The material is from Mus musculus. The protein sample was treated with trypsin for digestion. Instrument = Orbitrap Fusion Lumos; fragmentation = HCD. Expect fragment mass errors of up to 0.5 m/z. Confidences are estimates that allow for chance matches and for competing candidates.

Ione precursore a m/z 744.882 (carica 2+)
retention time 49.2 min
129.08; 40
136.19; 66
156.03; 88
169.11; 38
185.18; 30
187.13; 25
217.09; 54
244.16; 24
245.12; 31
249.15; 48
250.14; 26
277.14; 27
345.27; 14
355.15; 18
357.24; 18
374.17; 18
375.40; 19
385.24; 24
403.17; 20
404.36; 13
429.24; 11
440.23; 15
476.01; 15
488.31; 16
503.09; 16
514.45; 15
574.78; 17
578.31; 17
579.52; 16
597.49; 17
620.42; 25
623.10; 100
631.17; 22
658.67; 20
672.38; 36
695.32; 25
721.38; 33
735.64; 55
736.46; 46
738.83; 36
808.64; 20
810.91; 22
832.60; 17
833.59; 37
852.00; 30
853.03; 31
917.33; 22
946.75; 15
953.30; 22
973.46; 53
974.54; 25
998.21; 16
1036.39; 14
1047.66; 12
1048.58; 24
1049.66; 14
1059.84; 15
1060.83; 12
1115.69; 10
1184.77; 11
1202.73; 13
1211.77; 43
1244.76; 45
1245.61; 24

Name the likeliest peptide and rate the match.
LMSALTQLKESMH (confident)

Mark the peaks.
156.03 y1, 217.09 a2, 245.12 b2, 374.17 y3, 385.24 b4-H2O, 403.17 b4, 488.31 a5, 503.09 y4, 623.10 y11++, 631.17 y5, 735.64 precursor-H2O++, 973.46 y8, 974.54 y8 iso1, 1115.69 b10, 1184.77 b11-H2O, 1202.73 b11, 1244.76 y11, 1245.61 y11 iso1